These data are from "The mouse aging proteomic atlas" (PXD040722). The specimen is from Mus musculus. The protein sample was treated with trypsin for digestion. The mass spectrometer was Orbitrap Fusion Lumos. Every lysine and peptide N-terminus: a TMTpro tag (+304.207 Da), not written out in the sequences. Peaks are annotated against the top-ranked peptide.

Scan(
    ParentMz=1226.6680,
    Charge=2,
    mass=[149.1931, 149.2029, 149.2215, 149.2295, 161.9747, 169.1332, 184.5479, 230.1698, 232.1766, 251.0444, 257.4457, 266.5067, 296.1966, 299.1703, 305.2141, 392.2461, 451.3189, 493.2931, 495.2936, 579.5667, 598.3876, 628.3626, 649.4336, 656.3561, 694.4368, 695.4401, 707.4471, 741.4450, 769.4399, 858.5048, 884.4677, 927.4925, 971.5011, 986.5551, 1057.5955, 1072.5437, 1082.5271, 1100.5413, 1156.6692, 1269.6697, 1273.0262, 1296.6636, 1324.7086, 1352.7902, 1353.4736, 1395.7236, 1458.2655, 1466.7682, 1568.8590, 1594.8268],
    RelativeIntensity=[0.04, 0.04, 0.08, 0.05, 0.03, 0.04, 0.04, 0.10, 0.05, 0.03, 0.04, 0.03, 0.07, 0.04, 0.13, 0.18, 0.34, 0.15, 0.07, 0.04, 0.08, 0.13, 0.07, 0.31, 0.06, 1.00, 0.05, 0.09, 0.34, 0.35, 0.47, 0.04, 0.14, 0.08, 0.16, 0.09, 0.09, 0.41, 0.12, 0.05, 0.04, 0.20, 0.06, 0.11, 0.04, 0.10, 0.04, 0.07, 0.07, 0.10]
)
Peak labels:
y1: 451.3189
y2: 598.3876
y3: 695.4401
y4: 858.5048
y5: 986.5551
y6: 1057.5955
y7: 1156.6692
y9: 1352.7902
y11: 1568.8590
b1: 392.2461
b2: 493.2931
b3: 656.3561
b4: 769.4399
b5: 884.4677
b6: 971.5011
b7: 1100.5413
b9: 1296.6636
b10: 1395.7236
b11: 1466.7682
b12: 1594.8268
b7-H2O: 1082.5271
a4: 741.4450
a7: 1072.5437
internal-PVV: 296.1966
internal-VAQ: 299.1703
internal-PVVAQ: 495.2936
cleaved tag: 305.2141
Top candidate: STYLN(deam)SEPVVAQYPFK 99%
Mods: deamidation on N5 | Chemical formula: C102[13C]14H176N20[15N]4O33 | Calculated monoisotopic mass: 2451.3183 Da | Mass error: +1.3 ppm | Share of listed intensity explained: 82% | Organism: Mus musculus | Precursor neutral mass: 2451.321 Da